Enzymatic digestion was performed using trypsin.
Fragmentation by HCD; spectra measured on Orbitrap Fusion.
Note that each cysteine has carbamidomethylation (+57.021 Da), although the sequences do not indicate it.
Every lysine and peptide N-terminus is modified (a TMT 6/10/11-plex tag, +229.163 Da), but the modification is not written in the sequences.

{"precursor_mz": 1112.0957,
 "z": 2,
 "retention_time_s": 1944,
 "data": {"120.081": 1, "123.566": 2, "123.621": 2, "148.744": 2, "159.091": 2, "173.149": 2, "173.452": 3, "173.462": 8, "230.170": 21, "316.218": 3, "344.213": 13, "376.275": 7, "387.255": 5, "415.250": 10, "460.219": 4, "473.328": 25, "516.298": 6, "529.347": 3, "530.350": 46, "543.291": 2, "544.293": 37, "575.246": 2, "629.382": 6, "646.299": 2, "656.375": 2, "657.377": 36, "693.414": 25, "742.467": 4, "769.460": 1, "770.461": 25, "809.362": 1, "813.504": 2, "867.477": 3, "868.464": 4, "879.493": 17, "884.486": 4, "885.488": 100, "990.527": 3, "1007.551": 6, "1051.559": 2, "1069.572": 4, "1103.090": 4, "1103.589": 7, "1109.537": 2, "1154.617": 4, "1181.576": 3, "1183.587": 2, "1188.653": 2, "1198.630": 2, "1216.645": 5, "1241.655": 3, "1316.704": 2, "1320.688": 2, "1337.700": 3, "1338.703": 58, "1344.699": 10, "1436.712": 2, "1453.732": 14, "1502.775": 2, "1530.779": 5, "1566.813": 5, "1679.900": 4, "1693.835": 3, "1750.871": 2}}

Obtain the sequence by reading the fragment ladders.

A precursor at m/z 1112.0957 with charge 2+ means a neutral mass of 2222.177 Da.

With water plus a proton (19.018) as the starting point, the y ladder from the C-terminus reads:
y1 376.275: +357.257 = K(+229.16)
y2 473.328: +97.053 = P
y3 530.350: +57.022 = G
y4 693.414: +163.064 = Y
y5 879.493: +186.079 = W
y6 1007.551: +128.058 = Q
y7 1154.617: +147.066 = F
y8 1241.655: +87.038 = S
y9 1338.703: +97.048 = P
y10 1453.732: +115.029 = D
y11 1566.813: +113.081 = L/I
y12 1679.900: +113.087 = L/I
Taking the last y ion from MH+ leaves 543.28 = a gap that fits Q + W, after taking off the terminal +229.16 (order open)

In the b series, reading runs from the N-terminus and begins at a proton (1.007):
b1 344.213: +343.206 = N with the terminal +229.16
b2 415.250: +71.037 = A
b3 544.293: +129.043 = E
b4 657.377: +113.084 = L/I
b5 770.461: +113.084 = L/I
b6 885.488: +115.027 = D
b8 1069.572: +184.084 = a gap that fits P + S (order open)
b9 1216.645: +147.073 = F
b10 1344.699: +128.054 = Q
b11 1530.779: +186.080 = W
b12 1693.835: +163.056 = Y
b13 1750.871: +57.036 = G
Step from the final b ion to the whole peptide (MH+ - H2O): 454.30 = a gap that fits K(+229.16) + P (order open)

Peptide: NAELIDPSFQWYGPK | calculated mass: 2222.178 Da. The steps do not tell L from I, so the letters chosen there are not shown by the ladders.

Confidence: secure, 99%
Assignments:
- 885.488: b6
- 1338.703: y9
- 530.350: y3
- 544.293: b3
- 657.377: b4
- 473.328: y2
- 770.461: b5
- 693.414: y4
- 230.170: whole tag
- 879.493: y5
- 1453.732: y10
- 344.213: b1
- 1344.699: b10
- 415.250: b2
- 1103.589: p-NH3++
- 376.275: y1
- 1007.551: y6
- 516.298: a3
- 629.382: a4
- 1566.813: y11
- 387.255: a2
- 1530.779: b11
- 1216.645: b9
- 1154.617: y7
- 868.464: b6-NH3
- 1069.572: b8
- 742.467: a5
- 1679.900: y12
- 1103.090: p-H2O++
- 460.219: int(PSFQ)
- 316.218: a1
- 1693.835: b12
- 1241.655: y8
- 990.527: y6-NH3
- 867.477: b6-H2O
- 1750.871: b13
- 1320.688: y9-H2O
- 1188.653: a9
- 1502.775: a11
- 1198.630: b9-H2O
- 646.299: int(PSFQW)
- 159.091: imm(W)
- 1316.704: a10
- 1051.559: b8-H2O
- 1436.712: y10-NH3
- 809.362: int(PSFQWY)
- 120.081: imm(F)